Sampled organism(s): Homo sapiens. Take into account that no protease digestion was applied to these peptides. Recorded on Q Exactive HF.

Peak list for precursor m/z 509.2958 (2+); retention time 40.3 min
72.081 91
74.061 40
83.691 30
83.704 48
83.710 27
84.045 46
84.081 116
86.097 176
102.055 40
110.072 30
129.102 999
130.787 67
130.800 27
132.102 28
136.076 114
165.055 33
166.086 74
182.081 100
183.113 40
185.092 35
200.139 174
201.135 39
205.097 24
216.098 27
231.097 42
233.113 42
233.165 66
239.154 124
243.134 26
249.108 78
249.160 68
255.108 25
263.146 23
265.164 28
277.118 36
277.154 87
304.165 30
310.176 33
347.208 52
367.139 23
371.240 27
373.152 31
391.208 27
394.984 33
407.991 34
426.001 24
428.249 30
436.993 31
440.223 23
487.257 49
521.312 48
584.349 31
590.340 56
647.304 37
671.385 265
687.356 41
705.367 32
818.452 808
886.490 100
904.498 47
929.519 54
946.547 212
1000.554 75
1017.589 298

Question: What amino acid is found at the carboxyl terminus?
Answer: It is leucine or isoleucine (L/I).

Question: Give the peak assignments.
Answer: 132.10 [y1 +L], 428.25 [y4 +PAQ], 584.35 [y5 +R], 671.39 [y6 +S], 818.45 [y7 +F], 946.55 [y8 +K], 200.14 [b2 +AK], 347.21 [b3 +F], 590.34 [b5 +SR], 886.49 [b8 +PAQ], 243.13 [y2-NH3], 929.52 [y8-NH3], 183.11 [b2-NH3], 1017.59 [prec], 391.21 [FSR internal], 84.05 [imm Q-NH3], 84.08 [imm K-NH3], 86.10 [imm L/I]

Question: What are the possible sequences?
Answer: AKFSRPAQL
Match confidence: 0.99

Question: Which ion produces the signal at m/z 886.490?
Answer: The peak at m/z 886.490 is assigned to b8, which represents the first 8 residues (AKFSRPAQ), charge 1+.

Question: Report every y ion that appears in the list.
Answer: y1, y4, y5, y6, y7 and y8.